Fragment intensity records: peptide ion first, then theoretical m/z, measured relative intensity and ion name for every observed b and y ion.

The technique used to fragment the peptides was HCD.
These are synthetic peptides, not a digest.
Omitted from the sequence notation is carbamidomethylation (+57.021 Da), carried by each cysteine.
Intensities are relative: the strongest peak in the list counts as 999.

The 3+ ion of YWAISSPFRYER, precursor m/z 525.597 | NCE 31
BEGIN PEAKS
175.119 | 47 y1
312.167 | 1 y4^2
350.150 | 94 b2
421.187 | 23 b3
434.227 | 11 y6^2
467.225 | 5 y3
477.743 | 16 y7^2
521.259 | 105 y8^2
577.801 | 169 y9^2
613.320 | 999 y10^2
706.359 | 151 y11^2
1041.511 | 3 y8
1154.595 | 1 y9
END PEAKS

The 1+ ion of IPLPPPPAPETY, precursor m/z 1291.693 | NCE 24
BEGIN PEAKS
211.144 | 4 b2
421.281 | 20 b4
509.224 | 2 y4
518.334 | 27 b5
615.386 | 27 b6
677.314 | 3 y6
712.439 | 5 b7
774.367 | 77 y7
783.476 | 155 b8
871.420 | 237 y8
880.529 | 3 b9
968.472 | 999 y9
1009.572 | 27 b10
1081.556 | 161 y10
1110.619 | 42 b11
1178.609 | 31 y11
END PEAKS

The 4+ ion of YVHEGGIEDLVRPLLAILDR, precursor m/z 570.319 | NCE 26
BEGIN PEAKS
175.119 | 116 y1
258.661 | 129 y4^2
290.146 | 125 y2
294.179 | 34 y5^2
378.687 | 25 b7^2
403.230 | 660 y3
443.209 | 104 b8^2
500.722 | 163 b9^2
516.314 | 399 y4
529.241 | 37 b4
533.840 | 90 y9^2
557.264 | 26 b10^2
583.374 | 522 y10^2
587.351 | 469 y5
639.916 | 301 y11^2
643.283 | 215 b6
672.713 | 47 y18^3
684.849 | 105 b12^2
697.430 | 999 y12^2
756.367 | 304 b7
761.951 | 382 y13^2
789.917 | 558 b14^2
846.459 | 446 b15^2
881.978 | 592 b16^2
885.410 | 48 b8
938.520 | 128 b17^2
1000.437 | 129 b9
END PEAKS

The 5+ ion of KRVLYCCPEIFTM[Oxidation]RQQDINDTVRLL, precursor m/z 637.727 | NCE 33
BEGIN PEAKS
132.102 | 530 y1
245.186 | 167 y2
401.287 | 327 y3
410.729 | 149 b6^2
490.744 | 394 b7^2
497.356 | 96 b4
500.355 | 761 y4
539.270 | 259 b8^2
601.403 | 650 y5
603.792 | 999 b9^2
660.334 | 429 b10^2
703.365 | 175 y17^3
716.430 | 563 y6
733.868 | 105 b11^2
748.024 | 144 b17^3
820.450 | 110 b6
830.473 | 548 y7
980.480 | 175 b7
1121.532 | 197 b17^2
END PEAKS

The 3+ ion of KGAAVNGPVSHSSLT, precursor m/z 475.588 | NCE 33
BEGIN PEAKS
110.071 | 325 immonium H
120.066 | 999 y1
186.124 | 24 b2
233.150 | 37 y2
257.161 | 40 b3
271.158 | 31 b6^2
299.669 | 49 b7^2
328.198 | 212 b4
414.217 | 43 y8^2
427.266 | 245 b5
441.246 | 25 b10^2
442.727 | 9 y9^2
509.775 | 89 b11^2
541.309 | 59 b6
553.291 | 178 b12^2
596.807 | 111 b13^2
598.331 | 162 b7
620.320 | 12 y13^2
631.305 | 63 y6
653.349 | 17 b14^2
730.373 | 39 y7
794.452 | 33 b9
827.426 | 36 y8
881.484 | 56 b10
884.447 | 16 y9
END PEAKS